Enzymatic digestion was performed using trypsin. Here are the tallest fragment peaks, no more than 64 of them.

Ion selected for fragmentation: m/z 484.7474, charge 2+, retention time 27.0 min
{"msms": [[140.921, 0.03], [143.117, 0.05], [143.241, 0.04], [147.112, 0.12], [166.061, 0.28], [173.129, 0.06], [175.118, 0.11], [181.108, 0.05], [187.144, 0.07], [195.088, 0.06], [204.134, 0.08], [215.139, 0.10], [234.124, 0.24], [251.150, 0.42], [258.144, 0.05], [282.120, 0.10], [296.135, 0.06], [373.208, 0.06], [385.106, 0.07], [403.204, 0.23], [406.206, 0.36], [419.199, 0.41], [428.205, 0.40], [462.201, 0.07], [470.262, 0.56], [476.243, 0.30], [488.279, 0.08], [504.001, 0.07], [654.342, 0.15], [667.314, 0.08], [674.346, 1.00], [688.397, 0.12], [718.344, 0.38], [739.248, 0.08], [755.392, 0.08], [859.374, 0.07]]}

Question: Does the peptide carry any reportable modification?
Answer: Yes, as follows: oxidation on M4.

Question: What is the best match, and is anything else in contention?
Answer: {"IHTM(+15.99)PPEK": "very strong, 99%"}

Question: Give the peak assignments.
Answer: 470.262 (y4) | 251.150 (b2) | 419.199 (y7-H2O^2+) | 428.205 (y7^2+) | 718.344 (y6) | 654.342 (y6-CH4SO) | 147.112 (y1) | 373.208 (y3) | 258.144 (y2-H2O)